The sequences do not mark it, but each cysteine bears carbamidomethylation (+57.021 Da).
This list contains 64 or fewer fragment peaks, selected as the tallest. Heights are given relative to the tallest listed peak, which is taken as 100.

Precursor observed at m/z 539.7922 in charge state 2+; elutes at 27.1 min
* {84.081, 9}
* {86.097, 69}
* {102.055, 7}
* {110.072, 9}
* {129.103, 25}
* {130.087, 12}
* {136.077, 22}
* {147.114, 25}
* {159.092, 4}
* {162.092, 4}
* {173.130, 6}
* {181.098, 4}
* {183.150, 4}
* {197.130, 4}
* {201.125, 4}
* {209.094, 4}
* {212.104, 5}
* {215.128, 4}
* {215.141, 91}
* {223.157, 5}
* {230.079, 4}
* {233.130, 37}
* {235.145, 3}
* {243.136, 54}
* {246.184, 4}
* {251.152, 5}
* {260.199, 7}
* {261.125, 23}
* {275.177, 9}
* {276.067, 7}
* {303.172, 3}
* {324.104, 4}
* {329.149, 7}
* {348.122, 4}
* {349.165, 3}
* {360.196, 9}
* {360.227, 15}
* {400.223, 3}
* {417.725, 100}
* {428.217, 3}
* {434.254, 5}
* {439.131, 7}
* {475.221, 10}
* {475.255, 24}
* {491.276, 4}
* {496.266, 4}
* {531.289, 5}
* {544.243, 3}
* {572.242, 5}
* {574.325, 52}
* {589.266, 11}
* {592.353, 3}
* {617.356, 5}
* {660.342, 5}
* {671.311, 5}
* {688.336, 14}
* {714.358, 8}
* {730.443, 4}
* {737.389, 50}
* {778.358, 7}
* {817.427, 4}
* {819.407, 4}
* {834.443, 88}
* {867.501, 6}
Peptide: PNHILDEIK (prob. 65%)
Measured neutral mass: 1077.570 Da
Peak annotations: immonium K-NH3 = 84.081 | immonium L/I = 86.097 | immonium E = 102.055 | immonium H = 110.072 | y1-H2O+ = 129.103 | y1-NH3+ = 130.087 | y1+ = 147.114 | b2+ = 212.104 | y2+ = 260.199 | b3+ = 349.165 | y7++ = 434.254 | y8++ = 491.276 | p-NH3++ = 531.289 | y5+ = 617.356 | y6+ = 730.443 | b7+ = 819.407 | y7+ = 867.501

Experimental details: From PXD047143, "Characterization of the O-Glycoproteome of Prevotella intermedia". The sample is from Prevotella intermedia ATCC 25611 = DSM 20706. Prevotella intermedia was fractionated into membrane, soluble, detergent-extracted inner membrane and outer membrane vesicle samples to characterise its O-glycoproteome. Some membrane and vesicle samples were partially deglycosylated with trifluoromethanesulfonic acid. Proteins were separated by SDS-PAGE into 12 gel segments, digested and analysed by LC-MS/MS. The proteins underwent trypsin digestion. Recorded on Orbitrap Fusion Lumos.